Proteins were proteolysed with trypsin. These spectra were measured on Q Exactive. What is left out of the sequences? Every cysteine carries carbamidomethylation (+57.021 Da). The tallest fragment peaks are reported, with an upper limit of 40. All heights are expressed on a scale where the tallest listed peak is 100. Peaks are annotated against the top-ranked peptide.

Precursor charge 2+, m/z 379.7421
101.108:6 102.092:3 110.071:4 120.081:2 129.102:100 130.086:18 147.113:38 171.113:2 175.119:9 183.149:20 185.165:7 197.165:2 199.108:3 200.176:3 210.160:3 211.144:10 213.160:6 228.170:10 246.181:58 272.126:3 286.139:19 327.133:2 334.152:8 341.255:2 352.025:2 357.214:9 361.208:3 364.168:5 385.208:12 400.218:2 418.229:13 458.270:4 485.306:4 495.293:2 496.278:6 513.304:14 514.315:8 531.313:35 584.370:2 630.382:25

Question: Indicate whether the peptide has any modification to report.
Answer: No modification to report.

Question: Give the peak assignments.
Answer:
129.102,y1-H2O
246.181,y2
147.113,y1
531.313,y5
630.382,y6
286.139,internal LGD
130.086,y1-NH3
513.304,b5
418.229,y4
385.208,internal VLGD
228.170,b2
211.144,b2-NH3
185.165,internal VL-CO
213.160,internal VL
496.278,b5-NH3
101.108,a1
485.306,a5
200.176,a2
361.208,y3
210.160,b2-H2O
272.126,internal GDV
341.255,b3
495.293,b5-H2O
400.218,y4-H2O
171.113,internal LG

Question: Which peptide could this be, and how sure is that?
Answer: KVLGDVK, 99%

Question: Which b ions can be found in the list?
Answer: b2, b3 and b5.

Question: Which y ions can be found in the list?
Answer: y1, y2, y3, y4, y5 and y6.

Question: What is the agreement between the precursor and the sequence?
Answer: With a calculated m/z of 379.7422, the error comes to -0.2 ppm.

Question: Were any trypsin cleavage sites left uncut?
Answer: The peptide has 1, after K1.